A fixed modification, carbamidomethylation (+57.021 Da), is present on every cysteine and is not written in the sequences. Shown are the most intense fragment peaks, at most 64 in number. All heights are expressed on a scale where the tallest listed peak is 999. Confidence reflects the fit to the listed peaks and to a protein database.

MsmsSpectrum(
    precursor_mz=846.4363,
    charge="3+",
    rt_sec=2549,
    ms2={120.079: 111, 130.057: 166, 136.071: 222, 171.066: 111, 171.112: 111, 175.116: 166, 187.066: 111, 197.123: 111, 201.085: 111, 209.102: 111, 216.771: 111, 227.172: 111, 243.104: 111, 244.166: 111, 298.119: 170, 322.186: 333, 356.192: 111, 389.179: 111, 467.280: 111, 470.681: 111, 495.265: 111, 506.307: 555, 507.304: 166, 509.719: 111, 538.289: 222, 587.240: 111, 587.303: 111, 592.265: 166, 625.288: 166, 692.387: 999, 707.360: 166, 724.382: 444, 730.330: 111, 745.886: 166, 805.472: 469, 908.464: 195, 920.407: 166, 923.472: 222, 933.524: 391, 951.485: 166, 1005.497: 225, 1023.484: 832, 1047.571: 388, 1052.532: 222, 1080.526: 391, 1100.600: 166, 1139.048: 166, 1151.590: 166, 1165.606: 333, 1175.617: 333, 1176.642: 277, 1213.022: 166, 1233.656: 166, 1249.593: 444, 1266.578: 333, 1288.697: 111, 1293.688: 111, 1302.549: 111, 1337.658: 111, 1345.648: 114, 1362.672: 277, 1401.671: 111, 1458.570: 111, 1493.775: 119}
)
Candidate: ILMHTQPSDPELQNQIWAIFR - 0.99
PTMs: none
Formula: C115H177N31O32S
Mass error: -1.0 ppm
Matched intensity: 54%
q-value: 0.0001
Precursor neutral mass: 2536.287 Da
Order not shown by the fragments: M3-H4, T5-Q6, P7-S8, P10-E11, A18-I19
Explained peaks: 120.079 -> F immonium, 175.116 -> y1, 227.172 -> b2, 322.186 -> y2, 356.192 -> internal LQN, 467.280 -> a4, 495.265 -> b4, 506.307 -> y4, 625.288 -> b11 2+, 692.387 -> y5, 707.360 -> b6-NH3, 724.382 -> b6, 805.472 -> y6, 908.464 -> b8, 923.472 -> b16 2+, 933.524 -> y7, 1005.497 -> b9-H2O, 1023.484 -> b9, 1047.571 -> y8, 1175.617 -> y9, 1249.593 -> b11, 1288.697 -> y10, 1345.648 -> b12-NH3, 1362.672 -> b12

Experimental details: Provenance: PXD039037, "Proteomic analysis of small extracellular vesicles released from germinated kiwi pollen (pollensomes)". Sampled organism(s): Actinidia chinensis. Extracellular vesicles (pollensomes) were isolated from the medium of kiwi pollen germinated in vitro and profiled by proteomics. The aim was to characterise the vesicle proteome and its markers such as ALIX homolog. The sample: material: extracellular vesicles from pollen; treatment: germinated pollen; medium: germination medium (10% sucrose, boric acid, calcium nitrate). Protein cleavage by trypsin. Instrument | TripleTOF 6600.